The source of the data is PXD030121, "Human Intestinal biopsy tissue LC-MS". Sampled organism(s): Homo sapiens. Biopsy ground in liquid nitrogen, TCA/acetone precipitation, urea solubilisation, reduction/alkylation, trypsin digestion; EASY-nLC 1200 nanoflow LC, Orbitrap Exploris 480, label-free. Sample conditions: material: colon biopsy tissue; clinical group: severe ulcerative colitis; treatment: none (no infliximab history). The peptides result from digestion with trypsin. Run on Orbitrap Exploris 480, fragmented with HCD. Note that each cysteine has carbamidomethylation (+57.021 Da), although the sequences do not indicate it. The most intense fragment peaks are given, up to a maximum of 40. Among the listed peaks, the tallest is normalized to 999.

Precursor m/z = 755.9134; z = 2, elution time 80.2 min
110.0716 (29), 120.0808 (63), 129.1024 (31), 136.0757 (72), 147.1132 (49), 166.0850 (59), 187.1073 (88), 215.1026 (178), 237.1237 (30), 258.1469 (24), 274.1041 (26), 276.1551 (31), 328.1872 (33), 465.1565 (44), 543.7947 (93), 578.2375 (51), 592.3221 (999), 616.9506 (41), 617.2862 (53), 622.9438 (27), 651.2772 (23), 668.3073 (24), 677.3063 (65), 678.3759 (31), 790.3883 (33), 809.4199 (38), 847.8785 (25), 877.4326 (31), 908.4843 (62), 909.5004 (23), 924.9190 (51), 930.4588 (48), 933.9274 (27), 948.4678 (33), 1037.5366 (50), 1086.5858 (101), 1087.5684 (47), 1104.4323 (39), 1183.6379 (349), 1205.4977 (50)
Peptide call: DVIPPLEQLMVEK
ID confidence: 0.90
Mods: none
Theoretical neutral mass: 1509.8113 Da
Mass error: +0.6 ppm
Protein: Rho GTPase-activating protein 15 (ARHGAP15, Q53QZ3)
Protein positions: 70-82
Measured neutral mass: 1509.812 Da
Peak annotations:
129.1024: y1-18
147.1132: y1
187.1073: a2
215.1026: b2
258.1469: y2-18
276.1551: y2
328.1872: b3
543.7947: y9^2
592.3221: y10^2
1086.5858: y9
1183.6379: y10